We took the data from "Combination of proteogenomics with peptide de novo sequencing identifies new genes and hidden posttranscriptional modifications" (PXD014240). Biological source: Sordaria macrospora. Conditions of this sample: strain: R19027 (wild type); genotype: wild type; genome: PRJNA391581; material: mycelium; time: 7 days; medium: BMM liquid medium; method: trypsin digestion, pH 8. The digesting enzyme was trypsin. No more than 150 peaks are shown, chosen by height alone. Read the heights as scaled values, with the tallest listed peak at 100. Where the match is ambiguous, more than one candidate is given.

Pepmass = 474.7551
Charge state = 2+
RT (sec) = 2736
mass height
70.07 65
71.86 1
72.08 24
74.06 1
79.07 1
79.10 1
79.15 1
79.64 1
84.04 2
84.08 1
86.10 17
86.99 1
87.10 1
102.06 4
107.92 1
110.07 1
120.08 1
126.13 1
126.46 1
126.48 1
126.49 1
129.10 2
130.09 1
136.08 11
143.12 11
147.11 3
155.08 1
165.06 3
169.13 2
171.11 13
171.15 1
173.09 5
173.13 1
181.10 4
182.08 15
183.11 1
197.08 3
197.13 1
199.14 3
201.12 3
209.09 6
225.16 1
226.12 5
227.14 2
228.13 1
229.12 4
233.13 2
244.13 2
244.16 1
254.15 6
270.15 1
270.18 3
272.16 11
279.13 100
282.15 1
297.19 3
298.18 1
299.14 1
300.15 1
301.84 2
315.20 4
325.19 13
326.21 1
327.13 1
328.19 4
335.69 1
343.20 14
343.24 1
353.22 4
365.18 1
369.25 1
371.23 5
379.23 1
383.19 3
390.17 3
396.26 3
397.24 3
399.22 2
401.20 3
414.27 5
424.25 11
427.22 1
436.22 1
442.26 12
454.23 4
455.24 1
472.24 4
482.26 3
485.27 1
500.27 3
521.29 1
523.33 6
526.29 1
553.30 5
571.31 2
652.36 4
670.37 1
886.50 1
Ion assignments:
  182.08 y1
  279.13 y2
  171.11 b2
  272.16 b3
  343.20 b4
  442.26 b5
  670.37 b7
  390.17 y3-H2O
  254.15 b3-H2O
  325.19 b4-H2O
  424.25 b5-H2O
  523.33 b6-H2O
  652.36 b7-H2O
  143.12 a2
  244.16 a3
  315.20 a4
  414.27 a5
  155.08 internal AT-H2O
  171.15 internal VV-CO
  173.09 internal AT
  199.14 internal VV
  201.12 internal VE-CO
  226.12 internal ATA-H2O
  229.12 internal VE
  244.13 internal ATA
  270.18 internal AVV
  328.19 internal VVE
  371.23 internal TAVV
  399.22 internal AVVE
  70.07 immonium P
  72.08 immonium V
  74.06 immonium T
  84.04 immonium E-H2O
  102.06 immonium E
  136.08 immonium Y
Ranked matches:
* VATAVVEPY (confidence 99%)
PTMs: none
Elemental formula: C44H69N9O14
Calculated mass: 947.4964 Da
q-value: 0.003
Source protein: Tubulin alpha chain (SMACR_04628, A0A8S9A4Y9)
Organism: Sordaria macrospora
Observed mass: 947.496 Da
Termini: one end was not made by the enzyme